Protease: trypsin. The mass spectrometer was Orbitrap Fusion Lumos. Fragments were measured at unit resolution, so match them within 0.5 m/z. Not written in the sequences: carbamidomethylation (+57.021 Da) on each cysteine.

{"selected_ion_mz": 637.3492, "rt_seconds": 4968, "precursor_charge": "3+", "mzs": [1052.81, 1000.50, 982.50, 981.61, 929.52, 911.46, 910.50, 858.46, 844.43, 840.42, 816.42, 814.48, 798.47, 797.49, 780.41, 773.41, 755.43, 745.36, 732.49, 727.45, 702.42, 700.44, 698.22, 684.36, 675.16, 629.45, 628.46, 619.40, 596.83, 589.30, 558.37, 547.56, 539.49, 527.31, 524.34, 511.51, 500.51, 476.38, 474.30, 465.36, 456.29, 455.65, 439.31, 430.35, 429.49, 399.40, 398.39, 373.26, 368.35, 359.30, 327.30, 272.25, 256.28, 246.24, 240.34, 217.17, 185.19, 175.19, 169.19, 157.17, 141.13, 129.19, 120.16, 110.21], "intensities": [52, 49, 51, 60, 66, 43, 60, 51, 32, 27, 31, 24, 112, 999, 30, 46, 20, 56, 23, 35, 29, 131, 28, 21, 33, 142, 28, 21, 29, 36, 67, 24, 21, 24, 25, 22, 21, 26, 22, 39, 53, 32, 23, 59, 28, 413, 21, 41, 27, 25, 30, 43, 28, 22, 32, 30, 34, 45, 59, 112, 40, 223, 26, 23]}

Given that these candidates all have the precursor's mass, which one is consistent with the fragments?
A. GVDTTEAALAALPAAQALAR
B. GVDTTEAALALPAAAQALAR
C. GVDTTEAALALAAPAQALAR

Final answer: A, GVDTTEAALAALPAAQALAR. Tally of matched b and y ions: 22 for A, 17 for B and 18 for C.

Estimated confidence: confident
Annotation:
m/z 175.19: y1
m/z 246.24: y2
m/z 359.30: y3
m/z 430.35: y4
m/z 558.37: y5
m/z 629.45: y6
m/z 700.44: y7
m/z 797.49: y8
m/z 399.40: y8++
m/z 910.50: y9
m/z 981.61: y10
m/z 1052.81: y11
m/z 157.17: b2
m/z 272.25: b3
m/z 373.26: b4
m/z 474.30: b5
m/z 745.36: b8
m/z 858.46: b9
m/z 929.52: b10
m/z 465.36: b10++
m/z 1000.50: b11
m/z 840.42: b9-H2O
m/z 129.19: a2
m/z 798.47: y8 isotope